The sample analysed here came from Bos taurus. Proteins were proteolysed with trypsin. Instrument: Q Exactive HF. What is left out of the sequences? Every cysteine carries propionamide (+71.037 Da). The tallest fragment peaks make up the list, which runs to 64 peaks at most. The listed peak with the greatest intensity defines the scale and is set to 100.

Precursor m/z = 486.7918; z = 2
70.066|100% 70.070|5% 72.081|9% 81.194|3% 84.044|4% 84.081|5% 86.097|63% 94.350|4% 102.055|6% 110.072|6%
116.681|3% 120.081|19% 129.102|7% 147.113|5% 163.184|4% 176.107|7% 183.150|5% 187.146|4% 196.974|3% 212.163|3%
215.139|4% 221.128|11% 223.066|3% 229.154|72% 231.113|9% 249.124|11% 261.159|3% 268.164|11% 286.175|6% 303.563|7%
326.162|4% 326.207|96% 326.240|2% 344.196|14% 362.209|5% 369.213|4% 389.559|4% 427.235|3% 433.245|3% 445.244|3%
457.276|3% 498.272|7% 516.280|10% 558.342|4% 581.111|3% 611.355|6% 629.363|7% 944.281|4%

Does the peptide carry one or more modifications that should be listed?
No, there is none to report.

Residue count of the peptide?
Length: 9 residues.

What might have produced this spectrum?
FTIATLPPL
Match probability: 99%
Competing matches: none in contention

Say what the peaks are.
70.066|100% [imm P] 70.070|5% [?] 72.081|9% [?] 81.194|3% [?] 84.044|4% [?] 84.081|5% [?] 86.097|63% [imm L/I] 94.350|4% [?] 102.055|6% [?] 110.072|6% [?]
116.681|3% [?] 120.081|19% [imm F] 129.102|7% [?] 147.113|5% [?] 163.184|4% [?] 176.107|7% [?] 183.150|5% [?] 187.146|4% [int(TI-CO)] 196.974|3% [?] 212.163|3% [?]
215.139|4% [int(TI)] 221.128|11% [a2] 223.066|3% [?] 229.154|72% [y2] 231.113|9% [b2-H2O] 249.124|11% [b2] 261.159|3% [?] 268.164|11% [int(TIA-H2O)] 286.175|6% [int(TIA)] 303.563|7% [?]
326.162|4% [?] 326.207|96% [y3] 326.240|2% [?] 344.196|14% [b3-H2O] 362.209|5% [b3] 369.213|4% [?] 389.559|4% [?] 427.235|3% [?] 433.245|3% [b4] 445.244|3% [?]
457.276|3% [?] 498.272|7% [?] 516.280|10% [b5-H2O] 558.342|4% [?] 581.111|3% [?] 611.355|6% [?] 629.363|7% [b6-H2O] 944.281|4% [?]